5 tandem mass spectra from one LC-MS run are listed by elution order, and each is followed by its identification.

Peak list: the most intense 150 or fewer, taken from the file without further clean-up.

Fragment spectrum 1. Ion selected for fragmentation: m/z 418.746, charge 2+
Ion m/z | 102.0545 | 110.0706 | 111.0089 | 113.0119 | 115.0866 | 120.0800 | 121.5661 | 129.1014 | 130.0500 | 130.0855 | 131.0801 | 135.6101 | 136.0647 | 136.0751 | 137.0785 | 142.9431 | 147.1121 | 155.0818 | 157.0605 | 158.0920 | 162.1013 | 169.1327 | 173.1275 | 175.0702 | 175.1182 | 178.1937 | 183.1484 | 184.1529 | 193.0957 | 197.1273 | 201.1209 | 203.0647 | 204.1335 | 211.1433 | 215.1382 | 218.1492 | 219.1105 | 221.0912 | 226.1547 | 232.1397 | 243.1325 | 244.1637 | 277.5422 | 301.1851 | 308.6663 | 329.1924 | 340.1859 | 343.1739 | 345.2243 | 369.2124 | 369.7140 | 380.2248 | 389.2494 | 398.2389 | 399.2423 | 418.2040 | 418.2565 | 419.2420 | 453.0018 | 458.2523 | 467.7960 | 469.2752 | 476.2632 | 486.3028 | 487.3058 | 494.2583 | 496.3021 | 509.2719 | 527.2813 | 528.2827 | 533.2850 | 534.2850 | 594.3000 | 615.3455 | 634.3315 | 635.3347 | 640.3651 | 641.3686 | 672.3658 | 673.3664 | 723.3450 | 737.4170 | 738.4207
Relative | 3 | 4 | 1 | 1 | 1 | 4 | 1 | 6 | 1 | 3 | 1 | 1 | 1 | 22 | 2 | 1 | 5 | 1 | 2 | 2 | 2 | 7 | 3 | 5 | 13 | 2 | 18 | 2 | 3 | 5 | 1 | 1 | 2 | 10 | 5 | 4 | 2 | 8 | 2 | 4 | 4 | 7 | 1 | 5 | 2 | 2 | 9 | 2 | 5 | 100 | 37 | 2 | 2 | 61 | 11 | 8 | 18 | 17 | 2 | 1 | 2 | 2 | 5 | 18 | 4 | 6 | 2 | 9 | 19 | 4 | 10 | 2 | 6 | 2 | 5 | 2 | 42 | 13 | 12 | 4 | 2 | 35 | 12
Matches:
* VPLEPGPK (0.99)
Fragment ions: 369.2124 y7++; 398.2389 y4; 640.3651 y6; 369.7140 y7++ 13C; 737.4170 y7; 527.2813 y5; 183.1484 internal-PL-CO; 641.3686 y6 13C; 738.4207 y7 13C; 672.3658 b7-H2O; 399.2423 y4 13C; 211.1433 internal-PL; 340.1859 internal-PLE; 509.2719 y5-H2O; 169.1327 a2; 244.1637 y2; 494.2583 internal-PLEPG; 129.1014 y1-H2O; 301.1851 y3; 215.1382 internal-LE-CO; 197.1273 b2; 147.1121 y1; 673.3664 b7-H2O 13C; 243.1325 internal-LE; 528.2827 y5 13C; 130.0855 y1-NH3; 102.0545 E immonium; 226.1547 y2-H2O; 184.1529 internal-PL-CO 13C; 155.0818 internal-PG

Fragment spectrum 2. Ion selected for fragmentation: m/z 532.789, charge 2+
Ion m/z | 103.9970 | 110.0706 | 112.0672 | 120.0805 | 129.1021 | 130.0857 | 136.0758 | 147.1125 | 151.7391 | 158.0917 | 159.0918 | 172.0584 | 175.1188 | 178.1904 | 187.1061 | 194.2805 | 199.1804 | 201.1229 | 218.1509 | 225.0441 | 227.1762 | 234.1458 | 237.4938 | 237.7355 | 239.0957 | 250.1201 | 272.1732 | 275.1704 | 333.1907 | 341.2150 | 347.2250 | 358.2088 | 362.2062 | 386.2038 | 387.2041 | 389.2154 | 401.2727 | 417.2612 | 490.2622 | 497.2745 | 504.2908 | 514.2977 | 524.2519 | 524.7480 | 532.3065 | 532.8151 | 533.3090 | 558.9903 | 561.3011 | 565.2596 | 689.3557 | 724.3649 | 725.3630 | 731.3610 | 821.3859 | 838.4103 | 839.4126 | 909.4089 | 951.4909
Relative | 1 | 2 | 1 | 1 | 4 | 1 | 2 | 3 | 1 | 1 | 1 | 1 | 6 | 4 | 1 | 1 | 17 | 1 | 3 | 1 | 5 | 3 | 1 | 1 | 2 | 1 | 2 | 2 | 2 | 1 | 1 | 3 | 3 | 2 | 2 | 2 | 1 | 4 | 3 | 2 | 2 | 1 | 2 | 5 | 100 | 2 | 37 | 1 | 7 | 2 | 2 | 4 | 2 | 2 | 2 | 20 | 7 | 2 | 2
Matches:
* LINYATNGAK (0.99)
Fragment ions: 838.4103 y8; 199.1804 a2; 839.4126 y8 13C; 561.3011 y6; 227.1762 b2; 724.3649 y7; 129.1021 y1-H2O; 490.2622 y5; 218.1509 y2; 147.1125 y1; 951.4909 y9; 821.3859 y8-NH3; 275.1704 y3; 725.3630 y7 13C; 136.0758 Y immonium; 389.2154 y4; 504.2908 b4; 201.1229 y2-NH3; 341.2150 b3; 130.0857 y1-NH3

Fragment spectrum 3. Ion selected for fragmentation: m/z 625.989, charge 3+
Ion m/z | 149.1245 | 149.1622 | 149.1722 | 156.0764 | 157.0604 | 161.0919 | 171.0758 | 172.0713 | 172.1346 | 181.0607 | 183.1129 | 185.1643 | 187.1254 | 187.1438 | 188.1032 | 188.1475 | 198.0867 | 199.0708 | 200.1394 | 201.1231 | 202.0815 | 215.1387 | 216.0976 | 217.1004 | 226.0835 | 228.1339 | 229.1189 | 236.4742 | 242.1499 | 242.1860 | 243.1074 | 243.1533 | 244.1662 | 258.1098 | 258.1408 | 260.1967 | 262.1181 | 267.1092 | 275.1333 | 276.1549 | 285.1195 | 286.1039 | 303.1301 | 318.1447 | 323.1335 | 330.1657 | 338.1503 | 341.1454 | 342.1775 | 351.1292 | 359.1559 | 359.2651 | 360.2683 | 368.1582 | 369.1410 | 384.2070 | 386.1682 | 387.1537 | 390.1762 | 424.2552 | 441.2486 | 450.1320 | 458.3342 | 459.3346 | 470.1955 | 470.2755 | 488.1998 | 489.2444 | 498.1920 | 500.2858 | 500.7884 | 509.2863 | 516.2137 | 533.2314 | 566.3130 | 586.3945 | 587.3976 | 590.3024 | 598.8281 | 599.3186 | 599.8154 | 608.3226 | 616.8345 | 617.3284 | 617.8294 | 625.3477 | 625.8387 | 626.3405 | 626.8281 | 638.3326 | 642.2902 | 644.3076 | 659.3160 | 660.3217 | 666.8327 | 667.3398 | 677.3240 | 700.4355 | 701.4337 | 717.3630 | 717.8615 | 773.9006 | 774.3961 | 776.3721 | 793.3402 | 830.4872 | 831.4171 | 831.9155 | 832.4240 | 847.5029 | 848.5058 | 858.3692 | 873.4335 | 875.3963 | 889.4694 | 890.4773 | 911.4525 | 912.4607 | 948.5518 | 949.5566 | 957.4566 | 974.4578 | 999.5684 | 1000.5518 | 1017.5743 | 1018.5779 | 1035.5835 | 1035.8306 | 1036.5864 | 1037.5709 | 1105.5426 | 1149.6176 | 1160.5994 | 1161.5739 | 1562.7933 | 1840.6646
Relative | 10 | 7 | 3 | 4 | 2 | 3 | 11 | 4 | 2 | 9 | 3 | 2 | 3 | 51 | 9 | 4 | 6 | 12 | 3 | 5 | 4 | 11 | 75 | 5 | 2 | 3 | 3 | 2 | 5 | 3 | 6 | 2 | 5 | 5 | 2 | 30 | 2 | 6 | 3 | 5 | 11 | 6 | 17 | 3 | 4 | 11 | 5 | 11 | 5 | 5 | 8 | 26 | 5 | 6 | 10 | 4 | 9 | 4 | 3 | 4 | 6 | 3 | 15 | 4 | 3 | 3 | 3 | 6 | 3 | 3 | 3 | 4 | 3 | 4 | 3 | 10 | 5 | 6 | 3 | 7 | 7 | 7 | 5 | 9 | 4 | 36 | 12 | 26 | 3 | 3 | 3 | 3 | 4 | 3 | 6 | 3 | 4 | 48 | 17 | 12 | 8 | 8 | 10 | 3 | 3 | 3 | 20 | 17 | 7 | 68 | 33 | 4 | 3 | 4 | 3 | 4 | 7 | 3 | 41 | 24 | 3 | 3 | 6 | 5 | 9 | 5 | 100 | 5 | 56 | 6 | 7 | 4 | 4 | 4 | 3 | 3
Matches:
* TLDLTGAVGHHGDNLVEK (0.99)
Fragment ions: 187.1438 a2; 831.4171 y16++; 831.9155 y16++ 13C; 717.3630 y14++; 330.1657 b3; 215.1387 b2; 774.3961 y7; 717.8615 y14++ 13C; 773.9006 y15++; 832.4240 y16++ 13C2; 1105.5426 y10; 911.4525 y8; 666.8327 y13++; 276.1549 y2; 188.1475 a2 13C; 638.3326 y12++; 912.4607 y8 13C; 667.3398 y13++ 13C; 258.1408 y2-H2O
Further peaks fit a co-eluting peptide: TNSTFNQVVLK (2+, m/z 625.84): 216.0976 b2; 260.1967 y2; 303.1301 b3; 359.2651 y3; 458.3342 y4; 586.3945 y5; 700.4355 y6; 847.5029 y7; 948.5518 y8; 1035.5835 y9; 1149.6176 y10

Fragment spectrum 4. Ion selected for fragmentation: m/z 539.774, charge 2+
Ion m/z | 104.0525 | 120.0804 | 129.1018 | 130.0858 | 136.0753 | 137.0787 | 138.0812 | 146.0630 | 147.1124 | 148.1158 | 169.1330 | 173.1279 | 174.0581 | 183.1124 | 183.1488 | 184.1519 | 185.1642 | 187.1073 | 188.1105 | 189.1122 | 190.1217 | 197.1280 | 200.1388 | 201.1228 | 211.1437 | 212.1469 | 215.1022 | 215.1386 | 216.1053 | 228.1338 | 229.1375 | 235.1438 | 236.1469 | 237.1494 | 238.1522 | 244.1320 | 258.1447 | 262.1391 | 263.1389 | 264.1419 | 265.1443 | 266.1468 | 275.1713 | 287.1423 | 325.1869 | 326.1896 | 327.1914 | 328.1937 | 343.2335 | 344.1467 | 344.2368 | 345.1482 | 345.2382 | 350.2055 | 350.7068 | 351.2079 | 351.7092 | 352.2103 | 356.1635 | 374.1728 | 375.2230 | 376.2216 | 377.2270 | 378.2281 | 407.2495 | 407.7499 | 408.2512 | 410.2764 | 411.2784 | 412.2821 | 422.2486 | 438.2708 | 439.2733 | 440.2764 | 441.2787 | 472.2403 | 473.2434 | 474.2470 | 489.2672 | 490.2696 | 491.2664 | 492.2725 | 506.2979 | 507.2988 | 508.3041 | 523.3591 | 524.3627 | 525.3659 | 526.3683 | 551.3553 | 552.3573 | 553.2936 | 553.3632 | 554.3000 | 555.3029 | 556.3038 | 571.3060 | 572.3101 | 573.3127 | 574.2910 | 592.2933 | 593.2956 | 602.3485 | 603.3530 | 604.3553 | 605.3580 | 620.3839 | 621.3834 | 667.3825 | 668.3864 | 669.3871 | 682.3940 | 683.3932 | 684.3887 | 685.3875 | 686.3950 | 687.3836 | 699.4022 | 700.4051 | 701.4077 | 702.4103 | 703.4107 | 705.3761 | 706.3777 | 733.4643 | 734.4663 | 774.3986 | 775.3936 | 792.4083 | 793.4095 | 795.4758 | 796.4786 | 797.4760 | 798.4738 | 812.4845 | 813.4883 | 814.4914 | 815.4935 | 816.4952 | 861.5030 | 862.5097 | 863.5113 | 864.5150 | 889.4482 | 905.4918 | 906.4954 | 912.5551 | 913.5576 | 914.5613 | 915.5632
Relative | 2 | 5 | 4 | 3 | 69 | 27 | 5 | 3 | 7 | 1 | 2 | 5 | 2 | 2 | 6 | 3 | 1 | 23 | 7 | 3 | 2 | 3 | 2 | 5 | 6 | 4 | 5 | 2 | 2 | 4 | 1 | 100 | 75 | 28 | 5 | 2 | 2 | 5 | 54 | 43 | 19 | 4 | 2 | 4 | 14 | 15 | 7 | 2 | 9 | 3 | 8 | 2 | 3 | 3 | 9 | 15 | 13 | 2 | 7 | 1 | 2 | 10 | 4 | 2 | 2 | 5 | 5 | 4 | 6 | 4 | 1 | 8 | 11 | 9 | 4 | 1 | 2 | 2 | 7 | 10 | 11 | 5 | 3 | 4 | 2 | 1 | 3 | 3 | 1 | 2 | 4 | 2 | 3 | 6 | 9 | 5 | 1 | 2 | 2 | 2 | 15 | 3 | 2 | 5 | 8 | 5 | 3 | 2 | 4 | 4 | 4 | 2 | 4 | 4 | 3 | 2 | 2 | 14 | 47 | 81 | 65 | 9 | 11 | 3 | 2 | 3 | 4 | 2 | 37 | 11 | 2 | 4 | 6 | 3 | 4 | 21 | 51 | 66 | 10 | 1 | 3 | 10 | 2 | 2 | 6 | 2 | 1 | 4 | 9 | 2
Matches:
* [Acetyl]-MISLTDTQK (0.90)
Fragment ions: 792.4083 y7; 592.2933 y5; 705.3761 y6; 793.4095 y7 13C; 376.2216 y3; 356.1635 b3-H2O; 147.1124 y1; 905.4918 y8; 377.2270 y3 13C; 287.1423 b2; 774.3986 y7-H2O; 129.1018 y1-H2O; 706.3777 y6 13C; 146.0630 a1; 130.0858 y1-NH3; 593.2956 y5 13C; 906.4954 y8 13C; 174.0581 b1; 104.0525 M immonium; 378.2281 y3 13C2; 258.1447 y2-NH3; 275.1713 y2; 148.1158 y1 13C; 374.1728 b3

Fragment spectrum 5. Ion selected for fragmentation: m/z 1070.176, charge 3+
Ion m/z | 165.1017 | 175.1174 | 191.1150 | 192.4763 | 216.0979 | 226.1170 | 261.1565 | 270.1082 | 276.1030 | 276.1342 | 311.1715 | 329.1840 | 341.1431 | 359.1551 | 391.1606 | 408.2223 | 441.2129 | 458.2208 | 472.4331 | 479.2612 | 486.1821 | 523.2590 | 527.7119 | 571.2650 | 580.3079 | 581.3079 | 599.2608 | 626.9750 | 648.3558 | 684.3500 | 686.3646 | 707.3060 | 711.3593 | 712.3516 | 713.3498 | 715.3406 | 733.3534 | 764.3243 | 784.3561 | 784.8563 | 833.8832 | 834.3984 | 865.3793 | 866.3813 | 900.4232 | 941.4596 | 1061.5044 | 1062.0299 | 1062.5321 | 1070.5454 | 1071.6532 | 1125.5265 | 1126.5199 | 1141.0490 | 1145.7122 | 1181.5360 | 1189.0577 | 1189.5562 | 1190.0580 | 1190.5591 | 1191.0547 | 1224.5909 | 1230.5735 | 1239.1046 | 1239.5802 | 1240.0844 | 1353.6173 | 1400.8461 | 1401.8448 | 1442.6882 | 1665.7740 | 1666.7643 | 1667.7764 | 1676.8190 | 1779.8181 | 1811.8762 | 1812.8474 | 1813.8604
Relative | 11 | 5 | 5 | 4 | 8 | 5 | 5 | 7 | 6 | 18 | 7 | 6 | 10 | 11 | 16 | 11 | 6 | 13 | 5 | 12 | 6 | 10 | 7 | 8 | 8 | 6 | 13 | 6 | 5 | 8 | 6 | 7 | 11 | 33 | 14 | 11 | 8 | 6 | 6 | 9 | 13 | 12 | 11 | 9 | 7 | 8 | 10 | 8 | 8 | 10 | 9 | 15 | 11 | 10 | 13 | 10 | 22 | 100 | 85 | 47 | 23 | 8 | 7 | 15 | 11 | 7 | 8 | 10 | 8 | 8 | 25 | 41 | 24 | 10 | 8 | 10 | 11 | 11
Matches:
* FQDATAVVPPMC[Carbamidomethyl]LLPNSHYEQVMTAFGGK (0.90)
Fragment ions: 1666.7643 y15 13C; 712.3516 internal-PPMC[Carbamidomethyl]LL; 1665.7740 y15; 1667.7764 y15 13C2; 1189.0577 y21++; 276.1342 b2; 391.1606 b3; 713.3498 internal-PPMC[Carbamidomethyl]LL 13C; 599.2608 internal-PNSHY; 479.2612 y5; 711.3593 y7; 359.1551 internal-DATA; 408.2223 y4; 715.3406 b7-H2O; 784.8563 y14++; 580.3079 y6; 733.3534 b7; 1230.5735 y11; 581.3079 y6 13C; 486.1821 internal-PPMC[Carbamidomethyl]; 261.1565 y3

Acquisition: Species sampled: Homo sapiens. Recorded for this sample: material: retinal pigment epithelium, organelle-enriched fraction; clinical group: early AMD (Minnesota Grading System stage 2). For digestion, trypsin was used. Source instrument: Orbitrap Fusion Lumos.